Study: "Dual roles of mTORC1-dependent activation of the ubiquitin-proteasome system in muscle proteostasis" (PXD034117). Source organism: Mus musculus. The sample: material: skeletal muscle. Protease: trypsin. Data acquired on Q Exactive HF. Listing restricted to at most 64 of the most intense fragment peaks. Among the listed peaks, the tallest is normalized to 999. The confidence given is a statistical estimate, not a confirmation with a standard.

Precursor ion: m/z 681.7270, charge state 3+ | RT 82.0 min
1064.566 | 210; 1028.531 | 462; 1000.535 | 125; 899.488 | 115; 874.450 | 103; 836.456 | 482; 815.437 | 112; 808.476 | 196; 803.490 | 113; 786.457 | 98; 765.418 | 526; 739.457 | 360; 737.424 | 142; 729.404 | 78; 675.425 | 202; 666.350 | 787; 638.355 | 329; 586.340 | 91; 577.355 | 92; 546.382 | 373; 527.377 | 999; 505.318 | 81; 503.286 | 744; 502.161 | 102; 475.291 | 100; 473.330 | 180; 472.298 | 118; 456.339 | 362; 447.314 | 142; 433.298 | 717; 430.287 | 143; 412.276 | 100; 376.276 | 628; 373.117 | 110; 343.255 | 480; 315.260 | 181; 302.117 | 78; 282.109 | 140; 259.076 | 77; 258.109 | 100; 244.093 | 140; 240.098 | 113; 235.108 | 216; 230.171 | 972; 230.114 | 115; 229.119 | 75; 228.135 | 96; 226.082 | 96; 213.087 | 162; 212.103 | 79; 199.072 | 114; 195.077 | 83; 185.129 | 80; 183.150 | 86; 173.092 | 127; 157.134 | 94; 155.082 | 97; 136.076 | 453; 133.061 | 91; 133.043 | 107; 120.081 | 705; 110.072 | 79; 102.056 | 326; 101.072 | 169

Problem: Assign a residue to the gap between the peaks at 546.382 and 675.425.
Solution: The two peaks differ by 129.043; this matches glutamate (E), residue mass 129.043.

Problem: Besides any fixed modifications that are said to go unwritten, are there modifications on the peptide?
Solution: Reportable modification: yes; a TMT 6/10/11-plex tag on the N-terminus, carbamidomethylation on C6 and a TMT 6/10/11-plex tag on K14.

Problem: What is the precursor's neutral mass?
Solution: 2042.159 Da [(m/z − 1.00728) × 3].

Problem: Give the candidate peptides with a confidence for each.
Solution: [+229.1629]-LLAPDC[+57.0215]EIVQELGK[+229.1629], 99%

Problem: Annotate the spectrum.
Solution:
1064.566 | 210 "?"; 1028.531 | 462 "b7"; 1000.535 | 125 "a7"; 899.488 | 115 "b6"; 874.450 | 103 "?"; 836.456 | 482 "?"; 815.437 | 112 "?"; 808.476 | 196 "?"; 803.490 | 113 "y5"; 786.457 | 98 "y5-NH3"; 765.418 | 526 "?"; 739.457 | 360 "b5"; 737.424 | 142 "?"; 729.404 | 78 "?"; 675.425 | 202 "y4"; 666.350 | 787 "?"; 638.355 | 329 "?"; 586.340 | 91 "?"; 577.355 | 92 "?"; 546.382 | 373 "y3"; 527.377 | 999 "b3"; 505.318 | 81 "?"; 503.286 | 744 "?"; 502.161 | 102 "internal PDC[+57.0215]E"; 475.291 | 100 "?"; 473.330 | 180 "?"; 472.298 | 118 "?"; 456.339 | 362 "b2"; 447.314 | 142 "?"; 433.298 | 717 "y2"; 430.287 | 143 "?"; 412.276 | 100 "?"; 376.276 | 628 "y1"; 373.117 | 110 "internal PDC[+57.0215]"; 343.255 | 480 "b1"; 315.260 | 181 "a1"; 302.117 | 78 "?"; 282.109 | 140 "?"; 259.076 | 77 "?"; 258.109 | 100 "?"; 244.093 | 140 "?"; 240.098 | 113 "?"; 235.108 | 216 "?"; 230.171 | 972 "intact tag"; 230.114 | 115 "?"; 229.119 | 75 "?"; 228.135 | 96 "?"; 226.082 | 96 "?"; 213.087 | 162 "?"; 212.103 | 79 "?"; 199.072 | 114 "?"; 195.077 | 83 "?"; 185.129 | 80 "?"; 183.150 | 86 "?"; 173.092 | 127 "?"; 157.134 | 94 "?"; 155.082 | 97 "?"; 136.076 | 453 "?"; 133.061 | 91 "?"; 133.043 | 107 "imm. C(cam)"; 120.081 | 705 "?"; 110.072 | 79 "?"; 102.056 | 326 "imm. E"; 101.072 | 169 "imm. Q"

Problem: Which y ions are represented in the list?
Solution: y1, y2, y3, y4 and y5.

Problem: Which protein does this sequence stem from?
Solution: Exosome complex component RRP40 (Exosc3, Q7TQK4), residues 209 to 222.

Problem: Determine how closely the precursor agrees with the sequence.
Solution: Compared with the calculated m/z (681.7235), the error amounts to +5.1 ppm.

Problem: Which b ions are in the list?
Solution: b1, b2, b3, b5, b6 and b7.